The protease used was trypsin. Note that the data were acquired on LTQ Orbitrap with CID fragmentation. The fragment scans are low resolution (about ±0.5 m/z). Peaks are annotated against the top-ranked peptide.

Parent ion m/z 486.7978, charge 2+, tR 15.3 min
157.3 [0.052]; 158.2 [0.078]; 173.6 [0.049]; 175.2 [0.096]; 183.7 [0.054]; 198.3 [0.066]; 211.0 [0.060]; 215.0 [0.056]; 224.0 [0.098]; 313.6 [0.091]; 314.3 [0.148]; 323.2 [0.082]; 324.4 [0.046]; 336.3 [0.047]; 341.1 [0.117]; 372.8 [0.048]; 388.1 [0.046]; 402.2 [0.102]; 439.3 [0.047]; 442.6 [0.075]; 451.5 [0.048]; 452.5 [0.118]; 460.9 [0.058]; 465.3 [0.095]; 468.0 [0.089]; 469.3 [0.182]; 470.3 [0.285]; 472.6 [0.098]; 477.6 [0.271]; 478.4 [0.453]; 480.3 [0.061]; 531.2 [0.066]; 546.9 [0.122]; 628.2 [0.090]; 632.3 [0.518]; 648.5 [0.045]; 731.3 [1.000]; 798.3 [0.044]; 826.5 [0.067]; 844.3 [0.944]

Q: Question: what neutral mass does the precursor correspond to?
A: By the relation M = (m/z − 1.00728) × 2, M is 971.581 Da.

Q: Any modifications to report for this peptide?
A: No, none to report.

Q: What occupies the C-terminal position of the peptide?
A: Arginine, R.

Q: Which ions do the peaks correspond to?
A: 175.2 (y1); 402.2 (y3); 531.2 (y4); 632.3 (y5); 731.3 (y6); 844.3 (y7); 341.1 (b3); 798.3 (b7); 826.5 (y7-H2O); 224.0 (b2-H2O); 323.2 (b3-H2O); 477.6 (p-H2O^2)

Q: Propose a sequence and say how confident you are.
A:
1. KLVTENLR (0.99)

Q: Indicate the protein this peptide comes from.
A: Pyrimidine-nucleoside phosphorylase (C8U37_10519, A0A2T5IMU0), residues 294 to 301.